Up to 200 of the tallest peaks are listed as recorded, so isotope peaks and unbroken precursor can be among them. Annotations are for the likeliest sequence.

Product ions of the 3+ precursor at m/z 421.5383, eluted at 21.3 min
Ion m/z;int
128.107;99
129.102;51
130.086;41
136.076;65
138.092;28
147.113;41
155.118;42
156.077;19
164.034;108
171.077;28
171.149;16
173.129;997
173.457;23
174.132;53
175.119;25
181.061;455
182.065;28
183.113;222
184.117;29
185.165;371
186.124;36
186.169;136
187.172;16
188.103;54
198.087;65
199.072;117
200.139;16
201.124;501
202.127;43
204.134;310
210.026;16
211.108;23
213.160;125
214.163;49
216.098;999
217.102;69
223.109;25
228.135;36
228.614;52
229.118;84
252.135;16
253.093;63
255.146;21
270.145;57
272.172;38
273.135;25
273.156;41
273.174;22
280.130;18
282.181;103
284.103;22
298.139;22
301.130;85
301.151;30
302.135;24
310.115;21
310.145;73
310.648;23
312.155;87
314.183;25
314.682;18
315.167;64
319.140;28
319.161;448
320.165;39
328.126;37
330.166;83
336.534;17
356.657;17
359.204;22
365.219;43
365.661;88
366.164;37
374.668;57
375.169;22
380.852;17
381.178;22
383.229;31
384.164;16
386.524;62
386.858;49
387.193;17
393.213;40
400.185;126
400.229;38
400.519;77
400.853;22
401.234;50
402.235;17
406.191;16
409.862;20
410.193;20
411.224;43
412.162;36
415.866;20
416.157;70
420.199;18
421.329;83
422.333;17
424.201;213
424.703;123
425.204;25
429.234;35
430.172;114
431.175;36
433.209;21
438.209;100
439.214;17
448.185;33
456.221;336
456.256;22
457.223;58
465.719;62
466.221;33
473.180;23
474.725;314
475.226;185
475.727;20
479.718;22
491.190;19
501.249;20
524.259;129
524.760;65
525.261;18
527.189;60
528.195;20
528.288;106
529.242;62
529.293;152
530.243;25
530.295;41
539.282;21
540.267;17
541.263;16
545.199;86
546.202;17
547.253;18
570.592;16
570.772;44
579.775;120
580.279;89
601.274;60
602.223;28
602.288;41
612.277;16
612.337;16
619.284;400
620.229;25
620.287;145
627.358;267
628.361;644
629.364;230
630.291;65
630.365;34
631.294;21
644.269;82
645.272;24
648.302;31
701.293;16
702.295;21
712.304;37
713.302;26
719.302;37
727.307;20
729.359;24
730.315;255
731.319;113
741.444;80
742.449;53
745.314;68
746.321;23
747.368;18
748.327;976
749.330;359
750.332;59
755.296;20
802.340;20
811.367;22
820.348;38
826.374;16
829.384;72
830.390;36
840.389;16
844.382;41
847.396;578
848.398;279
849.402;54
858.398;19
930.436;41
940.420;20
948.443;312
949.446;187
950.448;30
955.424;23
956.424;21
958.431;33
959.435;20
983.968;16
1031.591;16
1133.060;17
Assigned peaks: 147.113 y1+ +K, 204.134 y2+ +G, 319.161 y3+ +N(+0.98), 456.221 y4+ +H, 228.614 y4++, 619.284 y5+ +Y, 310.145 y5++, 748.327 y6+ +E, 374.668 y6++, 847.396 y7+ +V, 424.201 y7++, 948.443 y8+ +T, 474.725 y8++, 524.259 y9++ +V, 216.098 b2+ +SQ, 315.167 b3+ +V, 129.102 y1-H2O+, 130.086 y1-NH3+, 186.124 y2-H2O+, 301.151 y3-H2O+, 438.209 y4-H2O+, 730.315 y6-H2O+, 365.661 y6-H2O++, 829.384 y7-H2O+, 930.436 y8-H2O+, 465.719 y8-H2O++, 579.775 y10-NH3++, 198.087 b2-H2O+, 199.072 b2-NH3+, 298.139 b3-NH3+, 188.103 a2+, 415.866 prec-NH3+++, 173.129 int VT-CO, 183.113 int VT-H2O, 200.139 int QV-CO, 201.124 int VT, 211.108 int VE-H2O, 228.135 int QV, 229.118 int VE, 253.093 int HN(+0.98), 273.135 int YH-CO, 301.130 int YH, 310.115 int HN(+0.98)G, 312.155 int TVE-H2O, 330.166 int TVE, 412.162 int EYH-H2O, 416.157 int YHN(+0.98), 429.234 int VTVE, 430.172 int EYH, 473.180 int YHN(+0.98)G, 529.242 int VEYH, 545.199 int EYHN(+0.98), 136.076 Y immonium, 174.132 int VT-CO 13C, 184.117 int VT-H2O 13C, 202.127 int VT 13C, 217.102 b2+ 13C, 302.135 int YH 13C, 310.648 y5++ 13C, 320.165 y3+ 13C, 366.164 y6-H2O++ 13C, 375.169 y6++ 13C, 424.703 y7++ 13C, 425.204 y7++ 13C2, 431.175 int EYH 13C, 439.214 y4-H2O+ 13C, 457.223 y4+ 13C, 466.221 y8-H2O++ 13C, 475.226 y8++ 13C, 475.727 y8++ 13C2, 524.760 y9++ 13C, 525.261 y9++ 13C2, 530.243 int VEYH 13C, 546.202 int EYHN(+0.98) 13C, 580.279 y10-NH3++ 13C, 620.287 y5+ 13C, 731.319 y6-H2O+ 13C, 749.330 y6+ 13C, 750.332 y6+ 13C2, 830.390 y7-H2O+ 13C, 848.398 y7+ 13C, 849.402 y7+ 13C2, 949.446 y8+ 13C, 950.448 y8+ 13C2
Likeliest peptide: SQVTVEYHN(+0.98)GK (prob. 0.99)
Elemental formula: C54H83N15O20
Intensity explained: 66%
Backbone bonds with an ion: 9 of 10
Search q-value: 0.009
From protein: S-adenosylmethionine synthase (metK, Q3ZZN7)
Protein positions: 183-193
Organism: Dehalococcoides mccartyi
Residues the ladder does not order: S1-Q2

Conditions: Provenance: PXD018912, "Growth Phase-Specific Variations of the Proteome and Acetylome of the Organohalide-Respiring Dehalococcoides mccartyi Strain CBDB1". Sample: Dehalococcoides mccartyi CBDB1. Experimental condition: strain: CBDB1; material: cells; medium: carbonate-buffered synthetic medium with acetate, hydrogen and 1,2,3-trichlorobenzene. Proteins were proteolysed with trypsin.